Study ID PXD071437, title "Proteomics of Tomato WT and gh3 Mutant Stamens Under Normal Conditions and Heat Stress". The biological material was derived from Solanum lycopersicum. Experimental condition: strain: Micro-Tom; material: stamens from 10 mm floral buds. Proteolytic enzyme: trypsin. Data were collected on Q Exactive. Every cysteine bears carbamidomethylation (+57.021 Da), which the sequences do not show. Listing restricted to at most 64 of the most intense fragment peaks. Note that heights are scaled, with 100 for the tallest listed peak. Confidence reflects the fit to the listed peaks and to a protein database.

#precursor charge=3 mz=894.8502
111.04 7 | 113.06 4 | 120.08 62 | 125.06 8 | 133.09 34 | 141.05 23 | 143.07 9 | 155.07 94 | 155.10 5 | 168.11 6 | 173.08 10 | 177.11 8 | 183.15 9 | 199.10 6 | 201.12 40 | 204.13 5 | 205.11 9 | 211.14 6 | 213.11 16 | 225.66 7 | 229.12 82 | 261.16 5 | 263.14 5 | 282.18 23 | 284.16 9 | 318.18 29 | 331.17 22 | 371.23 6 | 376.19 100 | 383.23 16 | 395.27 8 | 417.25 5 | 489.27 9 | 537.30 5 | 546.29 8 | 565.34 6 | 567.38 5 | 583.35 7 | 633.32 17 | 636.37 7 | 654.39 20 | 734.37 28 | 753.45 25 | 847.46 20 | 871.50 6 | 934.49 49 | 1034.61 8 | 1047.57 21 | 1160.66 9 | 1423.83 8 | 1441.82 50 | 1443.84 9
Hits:
1. DLFLPSVVSLAVPLALLSLTSEVNGK (99%)
Modified residues: none; Formula: C124H208N28O37; Intensity explained: 64%; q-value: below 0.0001; Protein match: Citrate transporter-like domain-containing protein (A0A3Q7IX50); Organism: Solanum lycopersicum; Precursor neutral mass: 2681.529 Da
Assigned peaks:
111.04 7 (?) | 113.06 4 (?) | 120.08 62 (immonium F) | 125.06 8 (?) | 133.09 34 (?) | 141.05 23 (?) | 143.07 9 (?) | 155.07 94 (?) | 155.10 5 (?) | 168.11 6 (?) | 173.08 10 (?) | 177.11 8 (?) | 183.15 9 (internal LP-CO) | 199.10 6 (?) | 201.12 40 (a2) | 204.13 5 (y2) | 205.11 9 (?) | 211.14 6 (internal LP) | 213.11 16 (?) | 225.66 7 (?) | 229.12 82 (b2) | 261.16 5 (internal LF) | 263.14 5 (?) | 282.18 23 (internal PLA) | 284.16 9 (internal PSV) | 318.18 29 (y3) | 331.17 22 (?) | 371.23 6 (internal VSLA) | 376.19 100 (b3) | 383.23 16 (internal PSVV) | 395.27 8 (internal PLAL) | 417.25 5 (y4) | 489.27 9 (b4) | 537.30 5 (?) | 546.29 8 (y5) | 565.34 6 (?) | 567.38 5 (?) | 583.35 7 (internal PSVVSL) | 633.32 17 (y6) | 636.37 7 (?) | 654.39 20 (?) | 734.37 28 (y7) | 753.45 25 (?) | 847.46 20 (y8) | 871.50 6 (b8) | 934.49 49 (y9) | 1034.61 8 (?) | 1047.57 21 (y10) | 1160.66 9 (y11) | 1423.83 8 (y14-H2O) | 1441.82 50 (y14) | 1443.84 9 (?)